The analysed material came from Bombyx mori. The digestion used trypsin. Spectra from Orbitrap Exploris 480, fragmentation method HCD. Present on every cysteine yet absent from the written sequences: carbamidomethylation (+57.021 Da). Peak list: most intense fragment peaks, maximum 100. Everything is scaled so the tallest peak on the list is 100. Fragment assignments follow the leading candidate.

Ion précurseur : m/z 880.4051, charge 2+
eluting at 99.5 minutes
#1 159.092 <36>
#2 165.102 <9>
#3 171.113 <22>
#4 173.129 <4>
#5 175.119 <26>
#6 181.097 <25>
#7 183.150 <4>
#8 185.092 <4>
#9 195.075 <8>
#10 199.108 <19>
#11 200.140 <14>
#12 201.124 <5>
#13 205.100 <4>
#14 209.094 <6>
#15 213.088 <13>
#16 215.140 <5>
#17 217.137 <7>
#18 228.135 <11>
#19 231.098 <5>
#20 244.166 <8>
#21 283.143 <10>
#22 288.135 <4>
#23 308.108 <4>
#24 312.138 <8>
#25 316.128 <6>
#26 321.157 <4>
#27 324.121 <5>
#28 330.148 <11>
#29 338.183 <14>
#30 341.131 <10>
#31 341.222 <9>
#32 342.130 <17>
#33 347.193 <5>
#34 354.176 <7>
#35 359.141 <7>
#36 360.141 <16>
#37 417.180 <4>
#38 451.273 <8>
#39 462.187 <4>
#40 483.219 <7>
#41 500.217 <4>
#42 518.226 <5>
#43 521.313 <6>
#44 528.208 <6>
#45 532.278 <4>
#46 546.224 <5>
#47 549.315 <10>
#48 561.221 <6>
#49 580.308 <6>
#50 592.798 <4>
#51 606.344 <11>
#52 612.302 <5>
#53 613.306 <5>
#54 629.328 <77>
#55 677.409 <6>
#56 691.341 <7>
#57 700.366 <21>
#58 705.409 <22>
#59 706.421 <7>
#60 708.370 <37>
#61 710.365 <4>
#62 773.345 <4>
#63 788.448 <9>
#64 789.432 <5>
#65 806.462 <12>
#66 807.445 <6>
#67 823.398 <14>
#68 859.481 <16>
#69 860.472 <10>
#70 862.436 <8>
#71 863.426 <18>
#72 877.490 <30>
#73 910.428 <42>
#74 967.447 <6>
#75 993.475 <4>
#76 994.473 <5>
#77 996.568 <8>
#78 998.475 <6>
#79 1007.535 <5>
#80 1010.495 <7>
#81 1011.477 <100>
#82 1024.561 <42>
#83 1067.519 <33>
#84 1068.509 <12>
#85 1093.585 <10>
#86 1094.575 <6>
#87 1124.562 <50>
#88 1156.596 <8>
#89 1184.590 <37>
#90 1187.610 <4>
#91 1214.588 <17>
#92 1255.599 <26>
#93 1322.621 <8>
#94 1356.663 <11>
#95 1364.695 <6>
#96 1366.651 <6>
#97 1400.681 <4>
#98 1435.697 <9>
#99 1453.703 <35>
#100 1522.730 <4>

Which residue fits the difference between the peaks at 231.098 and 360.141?
Between the peaks lies a gap of 129.043, matching glutamate (E), for which the residue mass is 129.043.

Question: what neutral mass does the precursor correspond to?
Mass (neutral) 1758.796 Da, computed as (m/z − 1.00728) × 2.

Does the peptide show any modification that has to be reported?
No reportable modification.

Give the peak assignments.
y6 = 629.328 | imm W = 159.092 | y10 = 1067.519 | y7 = 700.366 | y8 = 863.426 | y11 = 1214.588 | b3-H2O = 342.130 | b3 = 360.141 | b2-H2O = 213.088 | int PGQ = 283.143 | int PGQAE = 483.219 | y9 = 1010.495 | int APGQ = 354.176 | b4-H2O = 528.208 | b4 = 546.224 | b2 = 231.098 | a4 = 518.226 | y3 = 347.193 | y6-NH3 = 612.302 | int TEW = 417.180 | y5 = 532.278 | y9-NH3 = 993.475

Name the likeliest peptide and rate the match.
ETEWFGFYAPGQAEK
Estimated confidence: 99%
Probably mixed in: NLLAHGVTAFCPTMITSDQEIYR/3 at m/z 879.77, with y1 = 175.119 | b2 = 228.135 | y2 = 338.183 | b3 = 341.222 | b5 = 549.315 | y4 = 580.308 | b7 = 705.409 | y5 = 708.370 | y6 = 823.398 | b9 = 877.490 | y7 = 910.428 | y8 = 1011.477 | b10 = 1024.561 | y9 = 1124.562 | b11 = 1184.590 | y10 = 1255.599 | y12 = 1453.703